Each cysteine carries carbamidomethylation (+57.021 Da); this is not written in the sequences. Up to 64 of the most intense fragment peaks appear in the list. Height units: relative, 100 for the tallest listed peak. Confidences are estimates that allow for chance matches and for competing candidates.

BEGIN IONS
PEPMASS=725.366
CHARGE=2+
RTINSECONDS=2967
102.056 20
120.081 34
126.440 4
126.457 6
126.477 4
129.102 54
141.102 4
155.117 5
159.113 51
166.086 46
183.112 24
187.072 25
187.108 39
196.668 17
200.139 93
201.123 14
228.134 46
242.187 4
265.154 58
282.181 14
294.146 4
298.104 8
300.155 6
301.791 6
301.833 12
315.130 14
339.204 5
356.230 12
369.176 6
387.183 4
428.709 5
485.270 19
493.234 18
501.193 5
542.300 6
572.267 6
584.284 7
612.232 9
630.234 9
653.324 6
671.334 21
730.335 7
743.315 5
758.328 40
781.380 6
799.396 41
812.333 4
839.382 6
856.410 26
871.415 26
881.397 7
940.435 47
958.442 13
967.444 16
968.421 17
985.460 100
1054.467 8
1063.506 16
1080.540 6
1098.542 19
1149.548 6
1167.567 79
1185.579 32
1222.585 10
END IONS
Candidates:
- NLKEGEQGELSVF (prob. 99%)
Modifications: none
Molecular formula: C63H100N16O23
Monoisotopic mass: 1448.7147 Da
Observed mass: 1448.717 Da
Termini: one end was not made by the enzyme
Order not fixed by the main ion series: N1-L2
Peaks accounted for: 985.46 (b9), 200.14 (a2), 1167.57 (b11-18), 265.15 (y2), 159.11 (int SV-28), 228.13 (b2), 166.09 (y1), 799.40 (b7), 187.11 (int SV), 120.08 (F immonium), 1185.58 (b11), 856.41 (b8), 187.07 (int EG), 183.11 (int LS-18), 671.33 (b6), 102.06 (E immonium), 485.27 (b4), 1098.54 (b10), 493.23 (b9^2), 968.42 (b9-17), 967.44 (b9-18), 201.12 (int LS), 315.13 (int GEQ), 356.23 (b3), 1222.59 (y11), 584.28 (b11-18^2), 781.38 (b7-18), 1080.54 (b10-18), 653.32 (b6-18), 542.30 (b5), 300.16 (int GEL), 839.38 (b8-17), 428.71 (b8^2), 339.20 (b3-17), 242.19 (int LK)

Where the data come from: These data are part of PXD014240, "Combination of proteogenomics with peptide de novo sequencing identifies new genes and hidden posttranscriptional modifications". This one is from Sordaria macrospora. Experimental condition: strain: R19027 (wild type); genotype: wild type; genome: PRJNA391581; material: mycelium; time: 7 days; medium: BMM liquid medium; method: trypsin digestion, pH 8. enzyme=trypsin.